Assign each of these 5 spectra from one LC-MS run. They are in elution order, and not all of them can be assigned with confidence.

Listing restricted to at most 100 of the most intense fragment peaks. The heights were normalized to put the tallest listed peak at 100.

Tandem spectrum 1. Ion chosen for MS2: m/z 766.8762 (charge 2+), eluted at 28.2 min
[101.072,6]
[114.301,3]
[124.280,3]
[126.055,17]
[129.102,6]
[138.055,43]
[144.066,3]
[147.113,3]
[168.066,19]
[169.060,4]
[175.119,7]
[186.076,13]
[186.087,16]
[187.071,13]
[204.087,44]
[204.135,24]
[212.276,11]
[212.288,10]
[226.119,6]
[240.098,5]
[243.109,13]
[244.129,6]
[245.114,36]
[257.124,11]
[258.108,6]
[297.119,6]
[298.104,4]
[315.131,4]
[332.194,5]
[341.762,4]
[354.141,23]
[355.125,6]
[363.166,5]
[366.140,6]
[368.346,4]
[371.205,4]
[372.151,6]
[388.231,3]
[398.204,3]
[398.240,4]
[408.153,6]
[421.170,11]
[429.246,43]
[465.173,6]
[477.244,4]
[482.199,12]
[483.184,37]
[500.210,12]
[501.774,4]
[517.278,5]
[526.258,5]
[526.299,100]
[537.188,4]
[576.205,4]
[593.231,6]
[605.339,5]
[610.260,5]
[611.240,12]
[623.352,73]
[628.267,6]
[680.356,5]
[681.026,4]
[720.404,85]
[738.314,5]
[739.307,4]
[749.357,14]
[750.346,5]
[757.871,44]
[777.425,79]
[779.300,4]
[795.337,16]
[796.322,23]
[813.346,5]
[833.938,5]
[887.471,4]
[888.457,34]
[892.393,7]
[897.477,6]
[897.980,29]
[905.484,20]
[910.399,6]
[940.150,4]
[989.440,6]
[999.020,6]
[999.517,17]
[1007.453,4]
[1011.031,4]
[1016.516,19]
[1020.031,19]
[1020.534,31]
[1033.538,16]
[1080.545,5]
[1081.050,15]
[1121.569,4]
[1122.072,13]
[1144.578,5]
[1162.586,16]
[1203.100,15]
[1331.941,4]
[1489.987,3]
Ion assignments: y1 +K 147.113, y2 +G 204.135, y3 +Q 332.194, y4 +P 429.246, y5 +P 526.299, y6 +P 623.352, y7 +P 720.404, y8 +G 777.425, y9 +Q 905.484, y10 +Q 1033.538, y10++ 517.278, b2 +QG 186.087, b3 +G 243.109, b4 +Q(+0.98) 372.151, b5 +Q 500.210, b6 +Q 628.267, b8 +QG 813.346, b9 +P 910.399, b10 +P 1007.453, y1-H2O 129.102, y9-NH3 888.457, y10-NH3 1016.516, y11-NH3 1144.578, b2-NH3 169.060, b4-H2O 354.141, b4-NH3 355.125, b5-H2O 482.199, b5-NH3 483.184, b6-H2O 610.260, b6-NH3 611.240, b7-H2O 738.314, b7-NH3 739.307, b8-H2O 795.337, b8-NH3 796.322, b9-H2O 892.393, b10-H2O 989.440, a1 101.072, p-H2O++ 757.871, int(GQ(+0.98)) 187.071, int(PQ) 226.119, int(QQ) 257.124, int(Q(+0.98)Q) 258.108, int(GQ(+0.98)Q) 315.131, int(PPPQG) 477.244
Best candidate: QGGQ(+0.98)QQQGPPPPQGK [95%]; else QGGQQ(+0.98)QQGPPPPQGK [5%]
The peaks do not settle the modification site.
Precursor mass error: -0.0 ppm
Intensity explained: 61%
Neutral mass: 1531.738 Da

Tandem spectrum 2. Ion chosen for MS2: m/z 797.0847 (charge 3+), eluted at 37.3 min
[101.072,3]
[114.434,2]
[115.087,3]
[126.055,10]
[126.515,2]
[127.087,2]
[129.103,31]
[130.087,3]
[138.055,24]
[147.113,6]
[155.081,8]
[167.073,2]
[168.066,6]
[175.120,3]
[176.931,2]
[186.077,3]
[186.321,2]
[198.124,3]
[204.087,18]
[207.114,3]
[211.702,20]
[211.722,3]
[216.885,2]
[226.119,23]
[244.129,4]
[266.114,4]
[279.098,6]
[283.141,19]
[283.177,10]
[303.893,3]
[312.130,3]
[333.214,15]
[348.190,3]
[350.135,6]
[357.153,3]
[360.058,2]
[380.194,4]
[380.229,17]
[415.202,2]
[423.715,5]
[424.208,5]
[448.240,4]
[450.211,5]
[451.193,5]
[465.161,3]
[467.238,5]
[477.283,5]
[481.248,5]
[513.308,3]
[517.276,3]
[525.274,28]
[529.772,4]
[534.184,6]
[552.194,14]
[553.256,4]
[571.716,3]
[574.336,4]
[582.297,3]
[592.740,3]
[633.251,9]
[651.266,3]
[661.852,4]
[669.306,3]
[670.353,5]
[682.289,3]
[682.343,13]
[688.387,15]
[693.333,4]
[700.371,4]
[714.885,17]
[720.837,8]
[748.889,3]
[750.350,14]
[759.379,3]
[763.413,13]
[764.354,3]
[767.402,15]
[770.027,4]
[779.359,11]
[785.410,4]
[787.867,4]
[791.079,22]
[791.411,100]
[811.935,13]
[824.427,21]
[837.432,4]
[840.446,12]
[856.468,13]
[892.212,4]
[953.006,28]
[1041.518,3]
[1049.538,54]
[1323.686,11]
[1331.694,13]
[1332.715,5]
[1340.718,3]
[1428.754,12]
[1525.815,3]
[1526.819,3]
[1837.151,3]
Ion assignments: y1 +K 147.113, y4 +GGS 348.190, y7 +PPQ 670.353, y8 +P 767.402, y9 +G 824.427, y11 +PQ 1049.538, y11++ 525.274, y14 +PGK 1331.694, y15 +P 1428.754, y15++ 714.885, y16 +P 1525.815, y16++ 763.413, y18++ +GP 840.446, y20++ +PQ 953.006, b4 357.153, b6 +KP 582.297, b10++ 481.248, b11++ +P 529.772, b14 +PGK 1340.718, b17++ +PQG 811.935, y1-H2O 129.103, y1-NH3 130.087, b5-H2O 467.238, b6-NH3++ 283.141, b7-NH3 693.333, b8-NH3 750.350, b9-H2O++ 423.715, b9-NH3++ 424.208, b11-NH3 1041.518, b14-NH3 1323.686, b14-H2O++ 661.852, a1 101.072, p-H2O+++ 791.079, p-NH3+++ 791.411, int(GP-CO) 127.087, int(GP) 155.081, int(PQ-CO) 198.124, int(PQ) 226.119, int(PGK) 283.177, int(PQGP) 380.194, int(PPGK) 380.229, int(PPPGK) 477.283, int(PPPPGK) 574.336, y16 13C 1526.819
Best candidate: QGGNKPQGPPPPGKPQGPPPQGGSK [99%]
Precursor mass error: +1.0 ppm
Intensity explained: 64%
Neutral mass: 2388.232 Da

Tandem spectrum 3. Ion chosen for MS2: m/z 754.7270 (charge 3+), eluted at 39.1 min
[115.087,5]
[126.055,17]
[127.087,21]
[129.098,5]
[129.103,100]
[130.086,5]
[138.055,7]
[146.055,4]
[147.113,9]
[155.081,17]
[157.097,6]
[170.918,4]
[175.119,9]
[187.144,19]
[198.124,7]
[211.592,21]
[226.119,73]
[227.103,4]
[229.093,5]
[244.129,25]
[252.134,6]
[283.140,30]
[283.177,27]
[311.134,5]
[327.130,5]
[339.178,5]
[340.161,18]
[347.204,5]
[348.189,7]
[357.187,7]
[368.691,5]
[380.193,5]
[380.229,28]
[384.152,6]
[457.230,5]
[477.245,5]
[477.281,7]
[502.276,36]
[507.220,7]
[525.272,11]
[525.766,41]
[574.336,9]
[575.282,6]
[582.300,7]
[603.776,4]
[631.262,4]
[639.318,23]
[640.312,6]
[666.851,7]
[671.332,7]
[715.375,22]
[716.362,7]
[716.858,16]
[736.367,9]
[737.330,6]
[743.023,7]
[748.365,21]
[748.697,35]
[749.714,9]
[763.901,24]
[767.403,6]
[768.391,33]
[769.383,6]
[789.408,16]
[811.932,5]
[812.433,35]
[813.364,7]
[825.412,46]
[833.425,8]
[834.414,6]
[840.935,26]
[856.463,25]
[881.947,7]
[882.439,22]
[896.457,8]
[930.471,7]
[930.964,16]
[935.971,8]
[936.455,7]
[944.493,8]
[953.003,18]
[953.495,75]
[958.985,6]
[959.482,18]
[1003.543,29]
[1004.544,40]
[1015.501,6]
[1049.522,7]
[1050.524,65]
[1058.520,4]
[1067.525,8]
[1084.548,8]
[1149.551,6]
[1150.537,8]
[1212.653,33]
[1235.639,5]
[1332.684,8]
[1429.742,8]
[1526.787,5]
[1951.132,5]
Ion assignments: y1 +K 147.113, y4 +GGS 348.189, y7 +PPQ(+0.98) 671.332, y8 +P 768.391, y9 +G 825.412, y10++ +Q 477.245, y11 +P 1050.524, y11++ 525.766, y13 +GK 1235.639, y14 +P 1332.684, y14++ 666.851, y15 +P 1429.742, y15++ 715.375, y16 +P 1526.787, y16++ 763.901, y17++ +P 812.433, y18++ +G 840.935, y20++ +PQ 953.495, b3 +GGN 229.093, b4 +K 357.187, b6 +PQ 582.300, b7 +G 639.318, b8 +P 736.367, b8++ 368.691, b9 +P 833.425, b10 +P 930.471, b12 +PG 1084.548, b13 +K 1212.653, b23++ 1058.520, y1-H2O 129.103, y1-NH3 130.086, y10-NH3 936.455, y19-NH3++ 896.457, y20-H2O++ 944.493, b4-H2O 339.178, b4-NH3 340.161, b6-NH3++ 283.140, b10-NH3++ 457.230, b12-NH3 1067.525, b23-H2O++ 1049.522, int(GP-CO) 127.087, int(GP) 155.081, int(PQ-CO) 198.124, int(PQ) 226.119, int(PQ(+0.98)) 227.103, int(GPP) 252.134, int(PGK) 283.177, int(PQGP) 380.193, int(PPGK) 380.229, int(PPPGK) 477.281, int(PPPPGK) 574.336
Best candidate: GGNKPQGPPPPGKPQGPPPQ(+0.98)GGSK [99%]
Precursor mass error: +1.7 ppm
Intensity explained: 62%
Neutral mass: 2261.159 Da

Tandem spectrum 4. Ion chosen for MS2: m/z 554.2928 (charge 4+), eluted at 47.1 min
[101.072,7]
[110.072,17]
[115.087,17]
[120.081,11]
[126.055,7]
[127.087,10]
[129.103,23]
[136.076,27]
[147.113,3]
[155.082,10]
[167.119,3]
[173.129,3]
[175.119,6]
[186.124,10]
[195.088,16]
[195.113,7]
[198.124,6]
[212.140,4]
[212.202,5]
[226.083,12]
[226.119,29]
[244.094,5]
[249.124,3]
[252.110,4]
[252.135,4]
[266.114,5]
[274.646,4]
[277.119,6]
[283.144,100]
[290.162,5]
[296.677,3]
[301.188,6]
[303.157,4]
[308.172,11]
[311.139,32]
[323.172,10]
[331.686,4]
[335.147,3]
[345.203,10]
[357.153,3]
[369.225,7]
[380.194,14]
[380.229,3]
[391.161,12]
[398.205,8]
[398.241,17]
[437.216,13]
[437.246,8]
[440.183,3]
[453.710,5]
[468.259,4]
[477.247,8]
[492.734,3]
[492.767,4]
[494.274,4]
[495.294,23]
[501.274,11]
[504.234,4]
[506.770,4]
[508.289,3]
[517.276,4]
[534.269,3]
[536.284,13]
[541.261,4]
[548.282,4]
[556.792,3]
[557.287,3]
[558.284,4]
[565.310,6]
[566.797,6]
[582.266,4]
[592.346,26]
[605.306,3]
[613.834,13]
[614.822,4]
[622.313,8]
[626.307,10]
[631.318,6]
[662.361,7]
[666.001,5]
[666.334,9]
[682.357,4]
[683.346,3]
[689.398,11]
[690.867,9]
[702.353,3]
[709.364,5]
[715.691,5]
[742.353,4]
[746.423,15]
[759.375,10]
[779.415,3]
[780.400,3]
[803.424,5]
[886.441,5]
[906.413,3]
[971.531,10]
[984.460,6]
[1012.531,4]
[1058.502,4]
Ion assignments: y1 +K 147.113, y3 +PG 301.188, y4 +P 398.241, y5 +P 495.294, y6 +P 592.346, y6++ 296.677, y7 +P 689.398, y7++ 345.203, y8 +G 746.423, y10 +PQ 971.531, b2 +GK 186.124, b5 +PQG 468.259, b6 +P 565.310, b7 +P 662.361, b7++ 331.686, b12++ 558.284, b13++ +Q 622.313, y1-H2O 129.103, y4-H2O 380.229, b5-NH3++ 226.119, b6-NH3 548.282, b6-NH3++ 274.646, b7-NH3++ 323.172, int(GPP) 252.135, int(QGGN) 357.153, int(PQGP) 380.194, int(PPQGG) 437.216, int(PQGPP) 477.247, int(PPPQGG) 534.269, int(PQGGNQ) 582.266, imm(Q) 101.072
Best candidate: GKPQGPPPQGGNQPQGPPPPPGK [99%]
Precursor mass error: +3.6 ppm
Intensity explained: 34%
Neutral mass: 2213.142 Da

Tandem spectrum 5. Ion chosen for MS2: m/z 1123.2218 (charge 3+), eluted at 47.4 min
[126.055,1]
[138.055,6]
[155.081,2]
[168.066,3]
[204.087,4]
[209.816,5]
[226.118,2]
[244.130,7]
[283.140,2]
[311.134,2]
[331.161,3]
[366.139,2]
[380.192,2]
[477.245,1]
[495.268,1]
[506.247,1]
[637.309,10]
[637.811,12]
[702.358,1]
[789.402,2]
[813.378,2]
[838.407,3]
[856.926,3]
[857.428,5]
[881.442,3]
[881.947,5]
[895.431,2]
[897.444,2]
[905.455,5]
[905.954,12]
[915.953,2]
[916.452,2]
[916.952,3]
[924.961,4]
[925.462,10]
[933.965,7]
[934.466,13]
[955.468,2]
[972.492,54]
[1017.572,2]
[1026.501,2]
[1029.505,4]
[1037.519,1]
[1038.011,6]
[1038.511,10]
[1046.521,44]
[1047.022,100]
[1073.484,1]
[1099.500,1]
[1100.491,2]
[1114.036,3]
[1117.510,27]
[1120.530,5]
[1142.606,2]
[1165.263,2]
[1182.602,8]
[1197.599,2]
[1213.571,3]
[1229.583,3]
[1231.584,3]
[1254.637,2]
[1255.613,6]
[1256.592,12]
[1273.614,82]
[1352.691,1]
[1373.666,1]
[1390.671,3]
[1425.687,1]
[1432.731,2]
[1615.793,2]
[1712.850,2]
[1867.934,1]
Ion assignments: y2 +PQ 244.130, y3 +S 331.161, y8 838.407, y9 +G 895.431, y11 +PQ 1120.530, y14 +GGR 1390.671, y16 +PQ 1615.793, y17 +P 1712.850, y17++ 856.926, y18++ +P 905.455, y19++ +G 933.965, b19++ 925.462, b22++ +QGG 1046.521, y2-H2O 226.118, y14-NH3 1373.666, y19-H2O++ 924.961, b19-NH3++ 916.952, b22-H2O++ 1037.519, b22-NH3++ 1038.011, int(PQG) 283.140, int(PQGP) 380.192, int(PQGPP) 477.245, y17++ 13C 857.428, y19++ 13C 934.466, b22-NH3++ 13C 1038.511, b22++ 13C 1047.022
Best candidate: GHQQ(+0.98)GPPPPPPGKPQGPPPQGGRPQGPPQGQSPQ [35%]; else GHQ(+0.98)QGPPPPPPGKPQGPPPQGGRPQGPPQGQSPQ [25%]; else GHQQGPPPPPPGKPQGPPPQGGRPQGPPQGQSPQ selected as M+1 [15%]; else GHQQGPPPPPPGKPQ(+0.98)GPPPQGGRPQGPPQGQSPQ [15%]
Neutral mass: 3366.644 Da

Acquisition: The sample was taken from Homo sapiens. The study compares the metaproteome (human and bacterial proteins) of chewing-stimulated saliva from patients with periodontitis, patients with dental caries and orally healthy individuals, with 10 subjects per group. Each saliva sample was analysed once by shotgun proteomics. Conditions of this sample: material: stimulated saliva; extract: LysC and trypsin digest; method: nano-LC C18 reversed phase, Q Exactive HF, top12 DDA HCD. For these spectra the fragmentation method was HCD.